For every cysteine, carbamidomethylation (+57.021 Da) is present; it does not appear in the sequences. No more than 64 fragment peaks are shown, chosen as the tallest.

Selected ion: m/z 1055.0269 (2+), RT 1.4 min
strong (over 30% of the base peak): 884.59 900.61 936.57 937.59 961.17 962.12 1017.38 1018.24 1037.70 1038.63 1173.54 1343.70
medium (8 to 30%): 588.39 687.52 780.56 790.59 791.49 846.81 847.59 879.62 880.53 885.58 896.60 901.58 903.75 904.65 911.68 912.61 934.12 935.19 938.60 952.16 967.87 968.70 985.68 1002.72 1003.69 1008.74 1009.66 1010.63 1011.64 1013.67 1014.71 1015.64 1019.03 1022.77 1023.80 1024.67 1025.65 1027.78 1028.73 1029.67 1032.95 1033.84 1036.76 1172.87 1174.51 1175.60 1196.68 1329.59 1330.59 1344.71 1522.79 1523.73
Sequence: IEVPEVLRPYM(+15.99)N(+0.98)GLEYIG
Confidence: 0.85
Modifications: oxidation on M11 and deamidation on N12; Chemical formula: C96H149N21O30S; Precursor mass error: -5.1 ppm; Explained intensity: 33%; Bonds covered: 7 of 17; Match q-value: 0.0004; Neutral mass: 2108.039 Da
Fragment assignments:
  780.56 b7
  884.59 y15++
  934.12 y16++
  936.57 b8
  937.59 b8 isotope
  961.17 b16++
  1173.54 y10
  1174.51 y10 isotope
  1196.68 b10
  1329.59 y11
  1330.59 y11 isotope
  1343.70 b11
  1344.71 b11 isotope

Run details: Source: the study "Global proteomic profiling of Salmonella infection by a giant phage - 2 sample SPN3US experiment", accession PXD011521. The study profiles the proteome of Salmonella enterica serovar Typhimurium cells infected with the giant phage SPN3US. It compares them with an uninfected culture at 20 minutes post infection. Each sample's gel lane was cut into six slices that were analysed separately. Digestion enzyme: trypsin. Instrument: LTQ Orbitrap Velos. Expect fragment mass errors of up to 0.5 m/z.